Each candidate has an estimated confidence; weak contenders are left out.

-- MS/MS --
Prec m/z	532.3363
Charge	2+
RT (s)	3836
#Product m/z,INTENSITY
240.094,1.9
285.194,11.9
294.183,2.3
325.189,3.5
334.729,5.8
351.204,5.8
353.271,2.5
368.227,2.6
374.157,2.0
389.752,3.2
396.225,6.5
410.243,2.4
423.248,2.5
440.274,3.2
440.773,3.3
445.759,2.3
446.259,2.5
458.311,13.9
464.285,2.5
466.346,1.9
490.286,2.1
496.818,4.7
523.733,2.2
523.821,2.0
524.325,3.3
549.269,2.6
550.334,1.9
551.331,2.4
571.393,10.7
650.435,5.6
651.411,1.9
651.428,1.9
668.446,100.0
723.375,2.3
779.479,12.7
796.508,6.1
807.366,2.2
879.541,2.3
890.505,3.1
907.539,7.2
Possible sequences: {"ALT(-18.01)QPLGLLR": 0.90}
Mods: dehydration on T3; Molecular formula: C49H86N14O12; Matched intensity: 67%; Organism: Homo sapiens; Measured neutral mass: 1062.658 Da
Explained peaks:
458.31	y4+
571.39	y5+
668.45	y6+
334.73	y6++
796.51	y7+
879.54	y8+
440.27	y8++
496.82	y9++
396.23	b4+
779.48	y7-NH3+
523.82	p-NH3++
325.19	internal-LT(-18.01)Q
440.77	y8++ iso1

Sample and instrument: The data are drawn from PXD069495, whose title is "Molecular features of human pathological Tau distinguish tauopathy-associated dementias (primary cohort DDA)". The sample analysed here came from Homo sapiens. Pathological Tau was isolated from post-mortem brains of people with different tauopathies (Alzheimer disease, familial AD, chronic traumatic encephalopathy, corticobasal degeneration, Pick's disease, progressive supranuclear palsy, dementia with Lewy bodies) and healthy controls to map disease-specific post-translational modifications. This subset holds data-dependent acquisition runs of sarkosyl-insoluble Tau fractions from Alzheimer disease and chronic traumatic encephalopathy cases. Sample details: material: cerebral cortex; clinical group: chronic traumatic encephalopathy; extract: sarkosyl-insoluble fraction. The protein sample was treated with trypsin for digestion. The peptides were measured on timsTOF Pro.